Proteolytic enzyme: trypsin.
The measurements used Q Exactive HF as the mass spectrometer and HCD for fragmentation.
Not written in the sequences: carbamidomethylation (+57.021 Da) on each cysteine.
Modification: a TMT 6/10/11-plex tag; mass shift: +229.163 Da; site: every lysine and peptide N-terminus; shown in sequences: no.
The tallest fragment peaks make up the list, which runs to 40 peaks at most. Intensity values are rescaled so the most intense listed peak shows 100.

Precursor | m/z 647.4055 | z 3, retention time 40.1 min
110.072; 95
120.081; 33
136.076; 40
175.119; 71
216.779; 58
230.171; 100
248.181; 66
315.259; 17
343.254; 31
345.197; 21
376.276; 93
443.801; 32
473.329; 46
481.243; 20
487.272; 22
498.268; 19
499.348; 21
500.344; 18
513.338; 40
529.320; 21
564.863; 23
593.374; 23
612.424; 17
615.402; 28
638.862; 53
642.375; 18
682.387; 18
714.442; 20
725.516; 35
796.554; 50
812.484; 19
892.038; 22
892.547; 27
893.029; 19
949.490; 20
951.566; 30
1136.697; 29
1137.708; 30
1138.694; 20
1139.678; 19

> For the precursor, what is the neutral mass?
Multiplying (m/z − 1.00728) by 3 gives a neutral mass of 1939.195 Da.

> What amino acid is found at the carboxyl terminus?
Lysine, i.e. K.

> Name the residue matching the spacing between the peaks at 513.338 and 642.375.
The gap amounts to 129.037; the matching residue is glutamate (E) at residue mass 129.043.

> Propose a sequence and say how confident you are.
  KLWIEGIEHK | 0.99

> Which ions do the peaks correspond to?
| m/z | ion |
|---|---|
| 110.072 | imm. H |
| 230.171 | tag ion |
| 376.276 | y1 |
| 443.801 | b3 2+ |
| 500.344 | b4 2+ |
| 513.338 | y2 |
| 564.863 | b5 2+ |
| 593.374 | b6 2+ |
| 642.375 | y3 |
| 714.442 | b8 2+ |
| 812.484 | y5 |